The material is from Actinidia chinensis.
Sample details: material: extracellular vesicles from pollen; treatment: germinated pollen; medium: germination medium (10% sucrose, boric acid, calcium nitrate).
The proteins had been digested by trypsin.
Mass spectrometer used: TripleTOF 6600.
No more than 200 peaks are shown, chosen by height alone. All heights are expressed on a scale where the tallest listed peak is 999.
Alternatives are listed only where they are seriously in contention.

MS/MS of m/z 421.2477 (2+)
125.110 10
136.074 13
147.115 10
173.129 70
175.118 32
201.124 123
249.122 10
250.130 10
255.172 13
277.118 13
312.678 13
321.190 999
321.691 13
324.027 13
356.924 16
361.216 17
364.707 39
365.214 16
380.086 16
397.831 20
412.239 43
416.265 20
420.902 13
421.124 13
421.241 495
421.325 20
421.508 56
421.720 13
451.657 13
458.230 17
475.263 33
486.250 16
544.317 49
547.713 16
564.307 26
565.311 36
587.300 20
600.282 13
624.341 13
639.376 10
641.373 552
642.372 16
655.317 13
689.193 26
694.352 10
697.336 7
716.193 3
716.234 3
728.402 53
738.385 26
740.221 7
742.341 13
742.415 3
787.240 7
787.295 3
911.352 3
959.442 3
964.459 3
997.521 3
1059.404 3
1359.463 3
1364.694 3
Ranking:
1. LSPQQLR (confidence 95%)
Modifications: none | Elemental formula: C36H64N12O11 | Theoretical neutral mass: 840.4818 Da | Error: -1.1 ppm | Share of listed intensity explained: 64% | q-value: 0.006 | Species: Actinidia chinensis
Assigned peaks:
321.190: y5(2+)
641.373: y5
201.124: b2
173.129: a2
728.402: y6
544.317: y4
412.239: prec-H2O(2+)
364.707: y6(2+)
175.118: y1
416.265: y3
642.372: y5 isotope
312.678: y5-NH3(2+)
321.691: y5(2+) isotope
624.341: y5-NH3